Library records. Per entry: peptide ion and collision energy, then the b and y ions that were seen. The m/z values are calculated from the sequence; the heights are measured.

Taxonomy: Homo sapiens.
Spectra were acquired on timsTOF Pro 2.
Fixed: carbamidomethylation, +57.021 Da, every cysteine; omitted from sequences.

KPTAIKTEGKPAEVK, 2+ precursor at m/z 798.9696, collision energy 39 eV
'1270.737': 24 "y12"
'1199.699': 12 "y11"
'1086.615': 34 "y10"
'1054.625': 25 "b10"
'958.520': 74 "y9"
'869.509': 39 "b8"
'857.473': 12 "y8"
'740.466': 14 "b7"
'671.409': 30 "y6"
'639.419': 76 "b6"
'543.314': 100 "y5"
'511.324': 51 "b5"
'446.261': 23 "y4"
'398.240': 68 "b4"

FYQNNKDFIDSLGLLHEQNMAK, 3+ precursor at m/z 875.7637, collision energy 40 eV
'1455.726': 14 "y13"
'1340.699': 35 "y12"
'1285.585': 77 "b10"
'1253.667': 13 "y11"
'1240.089': 59 "b21++"
'1239.608': 30 "y21++"
'1204.571': 25 "b20++"
'1170.558': 77 "b9"
'1158.076': 37 "y20++"
'1140.583': 44 "y10"
'1139.050': 94 "b19++"
'1094.047': 32 "y19++"
'1083.562': 35 "y9"
'1082.029': 16 "b18++"
'1057.474': 29 "b8"
'1018.000': 65 "b17++"
'980.004': 27 "y17++"
'970.477': 86 "y8"
'953.478': 84 "b16++"
'915.956': 29 "y16++"
'910.405': 32 "b7"
'858.443': 13 "y15++"
'857.393': 53 "y7"
'828.407': 32 "b14++"
'784.909': 73 "y14++"
'771.865': 13 "b13++"
'728.367': 82 "y13++"
'720.334': 70 "y6"
'686.812': 63 "b11++"
'670.853': 82 "y12++"
'667.283': 32 "b5"
'643.296': 54 "b10++"
'591.292': 37 "y5"
'570.795': 16 "y10++"
'553.241': 51 "b4"
'542.284': 33 "y9++"
'529.241': 100 "b8++"
'485.742': 49 "y8++"
'463.233': 28 "y4"
'429.200': 63 "y7++"
'398.193': 15 "b6++"
'349.190': 48 "y3"
'311.139': 15 "b2"

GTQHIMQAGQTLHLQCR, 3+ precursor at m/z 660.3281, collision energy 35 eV
'1555.783': 11 "y13"
'1442.699': 4 "y12"
'1311.659': 14 "y11"
'1266.626': 10 "b12"
'1183.600': 5 "y10"
'1112.563': 13 "y9"
'1055.542': 5 "y8"
'1052.494': 17 "b10"
'927.483': 21 "y7"
'924.436': 22 "b9"
'867.414': 6 "b8"
'826.435': 11 "y6"
'796.377': 17 "b7"
'778.395': 13 "y13++"
'721.853': 19 "y12++"
'713.351': 35 "y5"
'702.346': 14 "b13++"
'668.318': 27 "b6"
'656.333': 32 "y11++"
'592.304': 22 "y10++"
'577.275': 24 "b11++"
'576.292': 100 "y4"
'556.785': 23 "y9++"
'537.278': 57 "b5"
'528.274': 26 "y8++"
'526.751': 22 "b10++"
'464.245': 24 "y7++"
'463.208': 79 "y3"
'462.721': 23 "b9++"
'434.211': 32 "b8++"
'424.194': 31 "b4"
'357.179': 37 "y5++"
'335.150': 22 "y2"
'334.663': 46 "b6++"

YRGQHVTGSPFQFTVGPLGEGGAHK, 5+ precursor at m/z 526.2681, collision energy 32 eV
'1230.601': 28 "b11"
'1021.543': 20 "y11"
'986.480': 15 "b9"
'922.474': 7 "y10"
'899.448': 6 "b8"
'865.453': 19 "y9"
'842.427': 25 "b7"
'768.400': 15 "y8"
'741.379': 41 "b6"
'679.834': 9 "b12++"
'655.316': 90 "y7"
'642.311': 85 "b5"
'635.333': 23 "y13++"
'598.294': 15 "y6"
'542.270': 8 "b10++"
'511.275': 55 "y11++"
'505.252': 6 "b4"
'493.744': 100 "b9++"
'469.252': 31 "y5"
'461.741': 53 "y10++"
'450.228': 52 "b8++"
'433.230': 14 "y9++"
'421.717': 63 "b7++"
'412.230': 29 "y4"
'371.193': 17 "b6++"
'355.209': 14 "y3"
'321.659': 37 "b5++"

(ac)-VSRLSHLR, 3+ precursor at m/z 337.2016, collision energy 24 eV
'625.378': 14 "y5"
'512.294': 13 "y4"
'498.303': 49 "b4"
'425.262': 38 "y3"
'385.219': 100 "b3"
'288.203': 96 "y2"

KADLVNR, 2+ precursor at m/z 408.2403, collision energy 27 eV
'687.378': 87 "y6"
'616.341': 90 "y5"
'501.314': 100 "y4"
'388.230': 77 "y3"
'289.162': 92 "y2"

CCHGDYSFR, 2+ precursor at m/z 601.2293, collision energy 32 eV
'1041.421': 11 "y8"
'881.390': 86 "y7"
'744.331': 63 "y6"
'687.310': 54 "y5"
'630.176': 100 "b5"
'572.283': 60 "y4"
'515.149': 71 "b4"
'458.127': 65 "b3"
'409.219': 71 "y3"
'322.187': 44 "y2"
'321.069': 39 "b2"

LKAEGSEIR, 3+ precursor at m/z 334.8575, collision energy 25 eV
'761.379': 40 "y7"
'690.342': 49 "y6"
'561.299': 100 "y5"
'504.278': 26 "y4"
'417.246': 31 "y3"
'313.223': 73 "b3"
'288.203': 56 "y2"

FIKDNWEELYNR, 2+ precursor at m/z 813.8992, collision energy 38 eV
'1452.679': 36 "b11"
'1366.639': 52 "y10"
'1338.636': 8 "b10"
'1238.544': 100 "y9"
'1175.573': 19 "b9"
'1123.517': 38 "y8"
'1009.474': 64 "y7"
'933.446': 62 "b7"
'823.394': 41 "y6"
'804.404': 18 "b6"
'694.352': 74 "y5"
'618.325': 32 "b5"
'565.309': 41 "y4"
'504.282': 43 "b4"
'452.225': 32 "y3"
'261.160': 38 "b2"

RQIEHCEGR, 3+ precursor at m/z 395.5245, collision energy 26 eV
'664.353': 57 "b5"
'658.273': 11 "y5"
'527.294': 55 "b4"
'521.214': 100 "y4"
'398.251': 31 "b3"
'361.183': 26 "y3"
'285.167': 23 "b2"

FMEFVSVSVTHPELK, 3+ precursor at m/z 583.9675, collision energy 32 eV
'1342.737': 34 "y12"
'1195.668': 19 "y11"
'1096.600': 48 "y10"
'1009.568': 11 "y9"
'910.499': 22 "y8"
'823.467': 47 "y7"
'736.393': 41 "y13++"
'724.399': 53 "y6"
'671.872': 69 "y12++"
'623.351': 44 "y5"
'598.338': 9 "y11++"
'555.227': 41 "b4"
'548.803': 38 "y10++"
'486.292': 100 "y4"
'455.753': 78 "y8++"
'408.159': 41 "b3"
'312.179': 56 "y5++"
'279.116': 42 "b2"
'260.197': 45 "y2"

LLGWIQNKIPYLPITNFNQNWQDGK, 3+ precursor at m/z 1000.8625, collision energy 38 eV
'1561.739': 48 "y13"
'1439.841': 12 "b12"
'1351.603': 37 "y11"
'1326.757': 78 "b11"
'1266.156': 28 "y21++"
'1250.555': 12 "y10"
'1209.614': 30 "y20++"
'1163.693': 17 "b10"
'1145.584': 30 "y19++"
'1136.512': 28 "y9"
'1066.641': 15 "b9"
'989.444': 74 "y8"
'967.973': 52 "y16++"
'933.038': 17 "b16++"
'875.401': 12 "y7"
'825.492': 14 "b14++"
'825.462': 35 "b7"
'781.373': 26 "y13++"
'768.951': 42 "b13++"
'747.342': 14 "y6"
'720.424': 28 "b12++"
'676.305': 57 "y11++"
'663.882': 91 "b11++"
'633.299': 30 "y5"
'625.781': 60 "y10++"
'583.360': 40 "b5"
'582.350': 59 "b10++"
'470.276': 15 "b4"
'447.220': 100 "y4"
'284.197': 30 "b3"

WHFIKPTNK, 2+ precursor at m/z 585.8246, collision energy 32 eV
'847.504': 77 "y7"
'700.435': 87 "y6"
'587.351': 84 "y5"
'584.298': 34 "b4"
'471.214': 48 "b3"
'459.256': 37 "y4"
'362.203': 16 "y3"
'324.146': 100 "b2"

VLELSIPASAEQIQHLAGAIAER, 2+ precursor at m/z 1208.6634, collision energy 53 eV
'1351.747': 53 "b13"
'937.521': 45 "y9"
'752.455': 45 "b7"
'687.378': 60 "y7"
'655.403': 96 "b6"
'542.318': 72 "b5"
'375.199': 100 "y3"